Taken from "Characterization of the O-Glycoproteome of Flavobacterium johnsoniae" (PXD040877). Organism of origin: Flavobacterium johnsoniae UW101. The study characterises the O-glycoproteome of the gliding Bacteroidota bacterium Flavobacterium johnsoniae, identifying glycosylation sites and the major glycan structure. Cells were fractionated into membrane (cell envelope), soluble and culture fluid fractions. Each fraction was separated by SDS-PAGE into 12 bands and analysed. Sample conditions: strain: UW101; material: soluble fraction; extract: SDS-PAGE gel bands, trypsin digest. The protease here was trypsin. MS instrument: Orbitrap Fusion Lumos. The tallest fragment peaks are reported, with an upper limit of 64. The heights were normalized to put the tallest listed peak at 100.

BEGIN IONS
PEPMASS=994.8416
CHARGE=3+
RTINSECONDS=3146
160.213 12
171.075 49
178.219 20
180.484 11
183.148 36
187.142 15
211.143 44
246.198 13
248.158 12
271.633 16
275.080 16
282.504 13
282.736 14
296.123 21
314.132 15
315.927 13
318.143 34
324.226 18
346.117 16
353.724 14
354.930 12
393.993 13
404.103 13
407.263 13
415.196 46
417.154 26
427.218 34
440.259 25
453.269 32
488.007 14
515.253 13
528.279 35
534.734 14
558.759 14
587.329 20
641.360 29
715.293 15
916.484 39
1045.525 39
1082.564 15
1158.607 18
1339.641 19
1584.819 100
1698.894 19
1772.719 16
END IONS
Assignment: (+26)-SGFPLIEVNC(cam)AAIPSELIESELFGHVK
Estimated probability: 40%
Observed mass: 2981.503 Da
Ions assigned: [(440.259, "y4"), (587.329, "y5"), (916.484, "y8"), (1045.525, "y9"), (1158.607, "y10"), (1584.819, "y14"), (171.075, "b2"), (318.143, "b3"), (415.196, "b4"), (528.279, "b5"), (641.360, "b6"), (183.148, "internal PL-28"), (211.143, "internal PL"), (275.080, "internal NC(cam)"), (296.123, "internal PSE-18"), (314.132, "internal PSE"), (324.226, "internal PLI"), (346.117, "internal NC(cam)A"), (417.154, "internal NC(cam)AA"), (427.218, "internal IPSE"), (453.269, "internal PLIE")]